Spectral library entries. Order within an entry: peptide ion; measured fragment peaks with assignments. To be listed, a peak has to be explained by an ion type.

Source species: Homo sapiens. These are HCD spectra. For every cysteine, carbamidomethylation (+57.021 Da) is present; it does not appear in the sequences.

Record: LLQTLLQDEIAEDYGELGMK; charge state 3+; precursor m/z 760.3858
101.071  14% <Imm-Q>
102.055  16% <Imm-E>
129.102  12% <y1-H2O>
130.086  13% <y1-NH3>
136.076  32% <Imm-Y>
147.113  21% <y1>
173.092  12% <AE-CO internal>
197.129  7% <TL-H2O internal>
199.180  26% <a2>
201.087  17% <AE internal>
215.139  12% <TL internal>
227.175  13% <b2>
242.150  15% <LQ internal>
244.093  16% <QD internal>
245.077  27% <DE internal>
310.212  10% <TLL-H2O internal>
316.114  14% <AED internal>
325.190  7% <LQT-H2O internal>
328.224  6% <TLL internal>
335.175  35% <y3>
343.198  8% <LQT internal>
355.235  18% <b3>
357.176  8% <LQD internal>
373.136  14% <QDE internal>
438.271  17% <b4-H2O>
448.259  18% <y4>
456.283  17% <b4>
486.220  13% <LQDE internal>
551.354  24% <b5-H2O>
569.365  28% <b5>
577.296  9% <y5>
634.323  68% <y6>
682.450  24% <b6>
797.385  54% <y7>
810.509  11% <b7>
912.414  55% <y8>
925.534  14% <b8>
1023.443  6% <y9-H2O>
1036.559  13% <b9-H2O>
1041.456  65% <y9>
1054.575  26% <b9>
1112.492  100% <y10>
1225.580  11% <y11>
Confidence in the match: high, 99%